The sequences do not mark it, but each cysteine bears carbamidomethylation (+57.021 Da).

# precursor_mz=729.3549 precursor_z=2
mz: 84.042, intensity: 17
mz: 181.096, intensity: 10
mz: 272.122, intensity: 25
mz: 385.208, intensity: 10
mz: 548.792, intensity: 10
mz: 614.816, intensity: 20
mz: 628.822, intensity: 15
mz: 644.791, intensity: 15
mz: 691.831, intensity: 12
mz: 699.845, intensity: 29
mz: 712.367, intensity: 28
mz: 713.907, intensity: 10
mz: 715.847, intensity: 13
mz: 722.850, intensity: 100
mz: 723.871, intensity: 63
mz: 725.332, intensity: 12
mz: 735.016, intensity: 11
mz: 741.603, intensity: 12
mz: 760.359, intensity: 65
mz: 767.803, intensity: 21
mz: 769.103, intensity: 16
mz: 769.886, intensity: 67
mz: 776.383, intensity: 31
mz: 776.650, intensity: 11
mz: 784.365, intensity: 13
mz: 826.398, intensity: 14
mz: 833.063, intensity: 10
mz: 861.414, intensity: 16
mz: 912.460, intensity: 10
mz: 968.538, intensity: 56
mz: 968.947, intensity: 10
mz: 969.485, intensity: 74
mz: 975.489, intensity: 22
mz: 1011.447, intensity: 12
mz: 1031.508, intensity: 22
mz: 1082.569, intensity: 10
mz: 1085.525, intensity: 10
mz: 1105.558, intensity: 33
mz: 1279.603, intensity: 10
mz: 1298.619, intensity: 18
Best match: SVIFYMSPEQEK
Confidence in the match: toss-up, 60%
Could also be: n/a
Fragment matches:
- 1011.447: y8

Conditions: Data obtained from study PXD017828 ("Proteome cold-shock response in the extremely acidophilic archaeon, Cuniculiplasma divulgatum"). Sample origin: Cuniculiplasma divulgatum. The study asks how the acidophilic archaeon Cuniculiplasma divulgatum responds to a short cold shock. Triplicate exponential cultures grown at 37 °C were split; one half was placed at 0 °C for 3 h while the other half stayed at 37 °C, and intracellular proteomes were compared by label-free quantification. Cells bead-beaten in ammonium bicarbonate with protease inhibitors; RapiGest denaturation, DTT/iodoacetamide, overnight trypsin digestion; glycophosphorylase B standard spiked; nanoACQUITY UPLC with SYNAPT G2-Si label-free quantification. Recorded for this sample: strain: S5 (JCM 30642T); material: cells; medium: modified DSMZ medium 88. Enzyme: trypsin.